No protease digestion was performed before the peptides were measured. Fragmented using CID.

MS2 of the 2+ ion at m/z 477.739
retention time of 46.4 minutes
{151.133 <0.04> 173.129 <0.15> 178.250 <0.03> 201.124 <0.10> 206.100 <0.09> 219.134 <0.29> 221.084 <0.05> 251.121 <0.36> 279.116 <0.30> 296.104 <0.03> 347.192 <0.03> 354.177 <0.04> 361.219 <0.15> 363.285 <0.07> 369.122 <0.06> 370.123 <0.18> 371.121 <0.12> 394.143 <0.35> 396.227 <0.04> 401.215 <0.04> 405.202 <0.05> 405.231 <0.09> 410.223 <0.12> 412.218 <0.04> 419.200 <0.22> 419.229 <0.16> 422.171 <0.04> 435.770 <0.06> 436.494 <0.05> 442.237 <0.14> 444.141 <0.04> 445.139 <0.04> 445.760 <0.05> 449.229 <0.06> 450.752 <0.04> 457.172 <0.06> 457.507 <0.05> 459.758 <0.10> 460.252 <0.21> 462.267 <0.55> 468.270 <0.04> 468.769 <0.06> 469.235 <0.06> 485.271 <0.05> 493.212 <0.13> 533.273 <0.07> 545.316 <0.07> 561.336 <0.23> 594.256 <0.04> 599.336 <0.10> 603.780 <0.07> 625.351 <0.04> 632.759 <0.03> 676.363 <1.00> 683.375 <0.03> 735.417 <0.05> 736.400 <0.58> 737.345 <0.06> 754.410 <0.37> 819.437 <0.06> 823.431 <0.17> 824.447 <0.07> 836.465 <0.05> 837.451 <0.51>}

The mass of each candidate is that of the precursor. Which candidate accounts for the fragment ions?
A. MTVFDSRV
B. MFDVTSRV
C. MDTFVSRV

The answer is B, MFDVTSRV. Matched b and y ions per candidate: 5 for A, 11 for B and 5 for C.

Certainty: firm
Fragment matches:
VT-CO internal 173.13
VT internal 201.12
a2 251.12
b2 279.12
y3 361.22
b3 394.14
y7++ 412.22
b7++ 419.20
y4 462.27
b4 493.21
y5 561.34
b5 594.26
y6 676.36
y7 823.43